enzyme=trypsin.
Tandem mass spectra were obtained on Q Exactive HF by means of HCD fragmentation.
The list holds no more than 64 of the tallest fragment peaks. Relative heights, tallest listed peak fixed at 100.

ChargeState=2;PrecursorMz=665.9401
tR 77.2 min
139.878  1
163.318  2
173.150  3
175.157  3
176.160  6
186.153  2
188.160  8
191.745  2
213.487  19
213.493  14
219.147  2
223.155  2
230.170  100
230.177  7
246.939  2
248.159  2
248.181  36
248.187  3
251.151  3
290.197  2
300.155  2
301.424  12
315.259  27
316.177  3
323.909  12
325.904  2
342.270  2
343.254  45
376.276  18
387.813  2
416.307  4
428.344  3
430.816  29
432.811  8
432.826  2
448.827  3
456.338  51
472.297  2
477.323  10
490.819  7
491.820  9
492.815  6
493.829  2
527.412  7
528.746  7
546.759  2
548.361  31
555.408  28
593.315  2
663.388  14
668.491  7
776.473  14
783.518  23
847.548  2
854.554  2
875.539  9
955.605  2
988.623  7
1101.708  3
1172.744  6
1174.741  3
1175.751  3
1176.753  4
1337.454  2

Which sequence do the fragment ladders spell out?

Converting the precursor at m/z 665.9401 (2+) to neutral mass gives 1329.866 Da.

The y series goes from the C-terminus, and its starting value is water plus a proton (19.018):
y1 376.276: +357.258 = K(+229.16)
y2 477.323: +101.047 = T
y3 548.361: +71.038 = A
y4 663.388: +115.027 = D
y5 776.473: +113.085 = L/I
y6 875.539: +99.066 = V
y7 988.623: +113.084 = L/I
Spacing between the final y ion and MH+: 342.25 = L/I with the terminal +229.16

b ladder, starting at 1.007 for a proton, read from the N-terminus:
b1 343.254: +342.247 = L/I with the terminal +229.16
b2 456.338: +113.084 = L/I
b3 555.408: +99.070 = V
b4 668.491: +113.083 = L/I
b5 783.518: +115.027 = D
b6 854.554: +71.036 = A
b7 955.605: +101.051 = T
Remaining mass between the last b ion and MH+ - H2O: 357.26 = K(+229.16)

matched_peptide = (tmt)-LLVLDATK(tmt); calculated_mass = 1329.864 Da. Caveat: nothing in these steps tells L from I.

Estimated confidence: confident, 99%
Matched peaks: 230.170 is whole tag | 300.155 is LDA internal | 315.259 is a1 | 343.254 is b1 | 376.276 is y1 | 428.344 is a2 | 456.338 is b2 | 477.323 is y2 | 527.412 is a3 | 548.361 is y3 | 555.408 is b3 | 663.388 is y4 | 668.491 is b4 | 776.473 is y5 | 783.518 is b5 | 854.554 is b6 | 875.539 is y6 | 955.605 is b7 | 988.623 is y7